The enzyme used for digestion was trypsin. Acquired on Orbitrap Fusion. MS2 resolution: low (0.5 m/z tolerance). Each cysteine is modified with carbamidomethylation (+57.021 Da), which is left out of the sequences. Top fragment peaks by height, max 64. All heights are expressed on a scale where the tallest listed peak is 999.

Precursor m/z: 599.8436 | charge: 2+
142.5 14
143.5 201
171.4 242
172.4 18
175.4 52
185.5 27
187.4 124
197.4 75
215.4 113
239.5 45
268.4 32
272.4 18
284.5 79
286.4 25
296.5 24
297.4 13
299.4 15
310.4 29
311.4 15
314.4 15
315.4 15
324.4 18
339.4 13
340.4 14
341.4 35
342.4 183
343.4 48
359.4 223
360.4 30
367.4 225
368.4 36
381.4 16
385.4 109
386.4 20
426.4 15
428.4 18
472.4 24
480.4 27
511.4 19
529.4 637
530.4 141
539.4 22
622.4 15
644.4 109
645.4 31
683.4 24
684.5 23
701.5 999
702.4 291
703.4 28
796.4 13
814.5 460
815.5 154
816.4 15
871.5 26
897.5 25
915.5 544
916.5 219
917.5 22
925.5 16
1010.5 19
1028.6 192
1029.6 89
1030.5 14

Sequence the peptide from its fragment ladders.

The precursor ion (m/z 599.8436, charge 2+) has a neutral mass of 1197.673 Da.

y-ion ladder, read starting at the C-terminus, from H2O plus a proton (19.018):
y1 175.4: +156.4 = R
y3 359.4: +184.0 = possibly A + L/I, or P + S (order not shown)
y4 472.4: +113.0 = L/I
y5 529.4: +57.0 = G
y6 644.4: +115.0 = D
y7 701.5: +57.1 = G
y8 814.5: +113.0 = L/I
y9 915.5: +101.0 = T
y10 1028.6: +113.1 = L/I
Last y -> MH+ (whole peptide): 170.1 = possibly A + V, or G + L/I (order not shown)

Reading the b ions from the N-terminus, with a proton (1.007) as the start:
b2 171.4: +170.4 = possibly A + V, or G + L/I (order not shown)
b3 284.5: +113.1 = L/I
b4 385.4: +100.9 = T

The steps fix [170.4]LTLGDGL[184.0]R, where a mass stands for residues that they leave open. I and L are not distinguished.

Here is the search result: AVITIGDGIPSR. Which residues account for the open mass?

170.4: AV, 170.106 by calculation
184.0: PS, 184.085 by calculation
Calculated mass 1197.672 Da; observed 1197.673 Da.

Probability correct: 99%
Labelled peaks: [(143.5, "a2"), (171.4, "b2"), (175.4, "y1"), (284.5, "b3"), (341.4, "y3-H2O"), (342.4, "y3-NH3 or y7-H2O²⁺"), (359.4, "y3"), (360.4, "y3 isotope"), (367.4, "b4-H2O"), (368.4, "b4-H2O isotope"), (385.4, "b4"), (386.4, "b4 isotope"), (472.4, "y4"), (480.4, "b5-H2O"), (529.4, "y5"), (530.4, "y5 isotope"), (644.4, "y6"), (645.4, "y6 isotope"), (683.4, "y7-H2O"), (701.5, "y7"), (702.4, "y7 isotope"), (814.5, "y8"), (815.5, "y8 isotope"), (897.5, "y9-H2O"), (915.5, "y9"), (916.5, "y9 isotope"), (1028.6, "y10"), (1029.6, "y10 isotope")]